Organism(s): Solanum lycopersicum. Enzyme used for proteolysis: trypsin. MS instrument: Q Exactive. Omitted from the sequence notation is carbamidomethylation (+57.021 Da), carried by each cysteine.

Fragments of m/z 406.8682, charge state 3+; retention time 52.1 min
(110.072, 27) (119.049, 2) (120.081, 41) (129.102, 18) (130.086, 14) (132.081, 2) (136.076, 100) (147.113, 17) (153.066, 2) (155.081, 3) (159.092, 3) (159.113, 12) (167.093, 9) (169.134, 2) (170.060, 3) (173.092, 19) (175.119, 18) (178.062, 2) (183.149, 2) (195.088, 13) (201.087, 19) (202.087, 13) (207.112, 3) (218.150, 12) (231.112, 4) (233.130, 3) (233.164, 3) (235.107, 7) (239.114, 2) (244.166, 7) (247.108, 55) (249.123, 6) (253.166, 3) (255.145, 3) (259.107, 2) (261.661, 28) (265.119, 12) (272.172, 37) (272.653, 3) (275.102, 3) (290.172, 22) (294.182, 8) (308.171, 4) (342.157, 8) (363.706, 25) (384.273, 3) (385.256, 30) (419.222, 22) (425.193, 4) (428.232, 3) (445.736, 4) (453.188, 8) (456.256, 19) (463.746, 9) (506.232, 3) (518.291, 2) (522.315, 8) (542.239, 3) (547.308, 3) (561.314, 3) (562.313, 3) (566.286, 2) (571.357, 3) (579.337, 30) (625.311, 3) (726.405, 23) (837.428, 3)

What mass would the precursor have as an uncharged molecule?
1217.583 Da, which is the difference m/z − 1.00728 multiplied by 3.

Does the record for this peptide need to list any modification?
Modifications to report: none.

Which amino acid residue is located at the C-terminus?
Arginine (R).

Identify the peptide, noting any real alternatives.
EYAEFGHLPR 99%

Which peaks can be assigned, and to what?
136.08 → immonium Y
120.08 → immonium F
272.17 → y(2)
385.26 → y(3)
579.34 → y(5)
261.66 → y(4)^2+
110.07 → immonium H
363.71 → y(6)^2+
726.41 → y(6)
290.17 → y(5)^2+
419.22 → y(7)-H2O^2+
173.09 → internal-AE-CO
201.09 → internal-AE
175.12 → y(1)
195.09 → internal-GH
265.12 → a(2)
167.09 → internal-GH-CO
463.75 → y(8)^2+
522.32 → y(4)
342.16 → internal-FGH
235.11 → internal-YA
308.17 → internal-GHL
207.11 → internal-YA-CO
255.15 → y(2)-NH3
562.31 → y(5)-NH3
275.10 → b(2)-H2O
428.23 → y(7)^2+

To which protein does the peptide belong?
Dynamin-related protein 1E (LOC101258504, A0A3Q7IIW3), residues 86 to 95; the same sequence is also encoded elsewhere (other genes: 2).

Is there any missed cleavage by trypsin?
Count: 0.

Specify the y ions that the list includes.
y1, y2, y3, y4, y5, y6, y7 and y8.

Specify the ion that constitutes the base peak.
That peak, m/z 136.076, is immonium Y: the immonium ion of tyrosine.